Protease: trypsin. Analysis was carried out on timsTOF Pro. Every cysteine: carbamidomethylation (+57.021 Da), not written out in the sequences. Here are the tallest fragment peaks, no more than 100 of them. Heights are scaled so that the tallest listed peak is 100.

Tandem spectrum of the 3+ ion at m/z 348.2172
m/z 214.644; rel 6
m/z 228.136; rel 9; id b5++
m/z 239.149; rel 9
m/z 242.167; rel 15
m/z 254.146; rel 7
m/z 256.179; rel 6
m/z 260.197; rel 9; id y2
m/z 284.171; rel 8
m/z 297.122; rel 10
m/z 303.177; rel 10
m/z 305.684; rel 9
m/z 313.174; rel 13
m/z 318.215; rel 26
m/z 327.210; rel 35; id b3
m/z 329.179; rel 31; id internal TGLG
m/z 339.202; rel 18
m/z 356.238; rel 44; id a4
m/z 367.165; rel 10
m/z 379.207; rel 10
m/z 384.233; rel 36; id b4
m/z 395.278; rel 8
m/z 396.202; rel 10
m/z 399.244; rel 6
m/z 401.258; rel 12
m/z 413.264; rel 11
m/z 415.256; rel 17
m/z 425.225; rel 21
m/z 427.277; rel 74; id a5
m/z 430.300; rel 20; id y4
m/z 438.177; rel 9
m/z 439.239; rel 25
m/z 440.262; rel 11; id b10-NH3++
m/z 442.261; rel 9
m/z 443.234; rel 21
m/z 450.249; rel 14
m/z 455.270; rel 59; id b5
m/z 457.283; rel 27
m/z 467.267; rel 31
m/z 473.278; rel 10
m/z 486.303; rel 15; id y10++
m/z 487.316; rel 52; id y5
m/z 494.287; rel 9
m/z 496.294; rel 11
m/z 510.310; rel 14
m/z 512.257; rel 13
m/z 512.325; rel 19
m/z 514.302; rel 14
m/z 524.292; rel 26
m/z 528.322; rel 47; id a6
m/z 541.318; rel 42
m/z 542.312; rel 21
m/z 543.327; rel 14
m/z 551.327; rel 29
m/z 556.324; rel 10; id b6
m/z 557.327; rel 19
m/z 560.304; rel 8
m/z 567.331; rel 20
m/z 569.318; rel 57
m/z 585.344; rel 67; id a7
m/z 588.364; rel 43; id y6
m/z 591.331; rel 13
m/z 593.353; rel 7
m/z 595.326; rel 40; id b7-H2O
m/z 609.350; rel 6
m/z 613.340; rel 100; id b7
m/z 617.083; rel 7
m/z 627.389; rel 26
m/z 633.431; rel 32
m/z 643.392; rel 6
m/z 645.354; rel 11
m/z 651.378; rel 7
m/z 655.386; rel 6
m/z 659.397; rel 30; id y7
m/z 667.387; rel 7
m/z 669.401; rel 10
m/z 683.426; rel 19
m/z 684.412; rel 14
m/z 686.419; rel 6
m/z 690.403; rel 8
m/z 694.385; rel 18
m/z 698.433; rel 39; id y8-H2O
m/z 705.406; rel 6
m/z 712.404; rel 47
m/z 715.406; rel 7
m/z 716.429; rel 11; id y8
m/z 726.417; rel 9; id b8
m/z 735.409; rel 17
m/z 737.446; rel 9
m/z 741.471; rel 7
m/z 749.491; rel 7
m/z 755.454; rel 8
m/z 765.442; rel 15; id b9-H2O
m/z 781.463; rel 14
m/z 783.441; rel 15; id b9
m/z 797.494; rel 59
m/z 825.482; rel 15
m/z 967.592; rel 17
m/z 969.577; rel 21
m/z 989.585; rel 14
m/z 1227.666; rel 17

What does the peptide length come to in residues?
11 residues.

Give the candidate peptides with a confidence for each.
* AVRGATGLGLK: 99%

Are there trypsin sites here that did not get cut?
1 (after R3).